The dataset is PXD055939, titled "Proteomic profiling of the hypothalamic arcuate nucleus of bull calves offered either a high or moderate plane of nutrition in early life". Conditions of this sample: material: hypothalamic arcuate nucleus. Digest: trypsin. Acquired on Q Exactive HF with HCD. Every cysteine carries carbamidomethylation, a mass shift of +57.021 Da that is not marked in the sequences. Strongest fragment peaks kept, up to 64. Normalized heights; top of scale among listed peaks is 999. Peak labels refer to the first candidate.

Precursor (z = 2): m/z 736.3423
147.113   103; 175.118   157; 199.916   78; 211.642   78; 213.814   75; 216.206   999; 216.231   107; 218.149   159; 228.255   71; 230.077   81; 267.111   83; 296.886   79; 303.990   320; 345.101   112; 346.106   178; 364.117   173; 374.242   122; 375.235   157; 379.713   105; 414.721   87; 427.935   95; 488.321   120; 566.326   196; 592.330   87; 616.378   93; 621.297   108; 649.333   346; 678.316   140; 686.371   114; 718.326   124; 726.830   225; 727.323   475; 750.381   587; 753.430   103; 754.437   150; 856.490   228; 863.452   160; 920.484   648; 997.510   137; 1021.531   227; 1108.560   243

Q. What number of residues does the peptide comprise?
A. A total of 15 residues.

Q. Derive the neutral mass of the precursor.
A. That works out to 1470.670 Da: (m/z − 1.00728) × 2.

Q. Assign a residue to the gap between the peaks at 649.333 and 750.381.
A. With a residue mass of 101.048, threonine (T) matches the gap of 101.048.

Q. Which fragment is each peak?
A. 920.484 = y10 | 750.381 = y8 | 649.333 = y7 | 1108.560 = y12 | 856.490 = y10-CH4SO | 1021.531 = y11 | 346.106 = b3-H2O | 364.117 = b3 | 218.149 = y2 | 374.242 = y4 | 147.113 = y1

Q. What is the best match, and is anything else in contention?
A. DTM[Oxidation]STGLTGAM[Oxidation]GVAK (very high, 99%)

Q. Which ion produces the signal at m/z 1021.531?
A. The ion at m/z 1021.531 is y11, corresponding to the last 11 residues (TGLTGAMGVAK), charge 1+.

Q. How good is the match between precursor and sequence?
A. The error is +0.4 ppm, given a calculated m/z of 736.3420.